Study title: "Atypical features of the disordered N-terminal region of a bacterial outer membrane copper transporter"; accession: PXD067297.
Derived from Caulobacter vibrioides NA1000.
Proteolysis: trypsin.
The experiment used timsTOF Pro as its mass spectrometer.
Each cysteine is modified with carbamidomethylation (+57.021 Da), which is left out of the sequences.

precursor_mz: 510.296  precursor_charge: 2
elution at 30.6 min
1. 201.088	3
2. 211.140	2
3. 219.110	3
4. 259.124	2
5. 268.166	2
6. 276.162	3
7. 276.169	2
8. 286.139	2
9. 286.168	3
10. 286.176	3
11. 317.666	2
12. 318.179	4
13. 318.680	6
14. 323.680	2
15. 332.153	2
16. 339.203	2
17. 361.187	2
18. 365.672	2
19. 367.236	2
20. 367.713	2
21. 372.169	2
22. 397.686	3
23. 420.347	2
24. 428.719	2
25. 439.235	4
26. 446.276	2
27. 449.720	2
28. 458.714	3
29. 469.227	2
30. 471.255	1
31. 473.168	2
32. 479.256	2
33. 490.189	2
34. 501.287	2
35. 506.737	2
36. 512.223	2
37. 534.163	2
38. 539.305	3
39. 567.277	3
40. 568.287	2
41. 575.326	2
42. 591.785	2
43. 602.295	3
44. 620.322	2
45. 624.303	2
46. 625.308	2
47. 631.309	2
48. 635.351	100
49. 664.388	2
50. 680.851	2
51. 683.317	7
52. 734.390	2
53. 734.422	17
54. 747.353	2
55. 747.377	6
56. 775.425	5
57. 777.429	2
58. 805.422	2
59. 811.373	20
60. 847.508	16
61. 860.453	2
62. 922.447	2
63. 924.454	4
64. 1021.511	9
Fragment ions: y2 at 276.169, y3 at 439.235, y5 at 635.351, y5^2 at 318.179, y6 at 734.422, y6^2 at 367.713, y7 at 847.508, b3 at 286.176, b3-H2O at 268.166, b4-H2O at 367.236, precursor-H2O^2 at 501.287
Best candidate: TALVPVYTR, confident
Molecular formula: C47H78N12O13
Calculated monoisotopic mass: 1018.5811 Da
Intensity explained: 50%
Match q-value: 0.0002
Protein match: ABC transporter, periplasmic component (CCNA_02275, A0A0H3C9E9)
Protein positions: 75-83
Measured neutral mass: 1018.577 Da